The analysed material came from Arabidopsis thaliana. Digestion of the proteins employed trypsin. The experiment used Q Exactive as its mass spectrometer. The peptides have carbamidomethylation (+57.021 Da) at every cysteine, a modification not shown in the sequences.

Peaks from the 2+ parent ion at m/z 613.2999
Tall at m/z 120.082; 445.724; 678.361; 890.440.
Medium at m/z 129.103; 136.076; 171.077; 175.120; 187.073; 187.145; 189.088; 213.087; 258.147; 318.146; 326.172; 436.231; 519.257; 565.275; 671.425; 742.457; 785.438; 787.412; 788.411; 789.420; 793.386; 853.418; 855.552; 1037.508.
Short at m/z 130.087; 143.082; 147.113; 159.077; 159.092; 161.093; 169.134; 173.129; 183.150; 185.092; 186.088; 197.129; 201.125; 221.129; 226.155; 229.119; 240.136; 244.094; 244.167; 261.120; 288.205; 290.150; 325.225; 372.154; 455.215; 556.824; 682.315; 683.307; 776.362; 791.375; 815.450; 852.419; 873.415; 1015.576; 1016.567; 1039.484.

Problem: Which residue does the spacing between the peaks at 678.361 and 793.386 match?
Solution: The peaks are 115.025 apart, matching aspartate (D) with residue mass 115.027.

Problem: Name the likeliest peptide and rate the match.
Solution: STFPDLENFR - 0.99

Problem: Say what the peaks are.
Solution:
y1	175.12
y3	436.23
y4	565.28
y5	678.36
y6	793.39
y7	890.44
y7^2	445.72
y8	1037.51
y8^2	519.26
b2	189.09
y6-17	776.36
y7-17	873.42
b2-18	171.08
b3-18	318.15
a2	161.09
internal PD-28	185.09
internal DL-28	201.13
internal PD	213.09
internal DL	229.12
internal EN	244.09
internal PDL	326.17
internal PDLE	455.22
immonium F	120.08